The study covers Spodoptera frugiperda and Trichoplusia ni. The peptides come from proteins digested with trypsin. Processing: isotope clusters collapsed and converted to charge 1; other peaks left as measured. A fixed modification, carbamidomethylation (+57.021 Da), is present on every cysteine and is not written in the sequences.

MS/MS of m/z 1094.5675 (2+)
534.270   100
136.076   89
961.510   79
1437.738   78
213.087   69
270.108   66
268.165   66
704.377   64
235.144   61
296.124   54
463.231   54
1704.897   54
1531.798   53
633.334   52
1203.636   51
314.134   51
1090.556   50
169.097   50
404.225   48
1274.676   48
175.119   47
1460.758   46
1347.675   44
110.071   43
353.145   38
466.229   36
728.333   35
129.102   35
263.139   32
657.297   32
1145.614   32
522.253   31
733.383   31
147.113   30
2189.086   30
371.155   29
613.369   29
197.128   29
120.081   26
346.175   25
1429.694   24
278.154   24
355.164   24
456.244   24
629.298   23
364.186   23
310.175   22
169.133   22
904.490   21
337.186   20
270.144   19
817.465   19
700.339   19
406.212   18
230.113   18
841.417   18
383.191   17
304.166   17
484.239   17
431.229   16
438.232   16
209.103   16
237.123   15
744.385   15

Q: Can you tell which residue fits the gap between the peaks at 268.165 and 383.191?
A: Here the gap is 115.026, a match for aspartate (D) with its residue mass of 115.027.

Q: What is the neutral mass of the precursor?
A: 2187.120 Da. Working: subtract the proton mass 1.00728 from the m/z, then multiply by 2.

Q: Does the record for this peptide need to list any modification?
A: None.

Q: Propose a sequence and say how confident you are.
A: LGPDTPAVYALEGSIAVAGGAMK
Conf.: near certain, 99%

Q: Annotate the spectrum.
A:
| m/z | ion |
|---|---|
| 147.113 | y1 |
| 278.154 | y2 |
| 406.212 | y4 |
| 463.231 | y5 |
| 534.270 | y6 |
| 633.334 | y7 |
| 704.377 | y8 |
| 817.465 | y9 |
| 904.490 | y10 |
| 961.510 | y11 |
| 1090.556 | y12 |
| 1203.636 | y13 |
| 1274.676 | y14 |
| 1437.738 | y15 |
| 1704.897 | y18 |
| 268.165 | b3 |
| 383.191 | b4 |
| 484.239 | b5 |
| 129.102 | y1-H2O |
| 466.229 | b5-H2O |
| 733.383 | b8-H2O |
| 456.244 | a5 |
| 169.097 | int(PA) |
| 213.087 | int(PD) |
| 235.144 | int(VY-CO) |
| 263.139 | int(VY) |
| 270.108 | int(GPD) |
| 270.144 | int(TPA) |
| 296.124 | int(PDT-H2O) |
| 314.134 | int(PDT) |
| 371.155 | int(GPDT) |
| 431.229 | int(PAVY) |
| 136.076 | imm. Y |

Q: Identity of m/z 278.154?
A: The annotation at m/z 278.154 is y2, which stands for the last 2 residues (MK), charge 1+.

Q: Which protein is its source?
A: glycerol kinase (LOC118276660, A0A9R0F1L3, Spodoptera frugiperda), residues 347 to 369 (shared; other genes: 1).

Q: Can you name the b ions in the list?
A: b3, b4 and b5.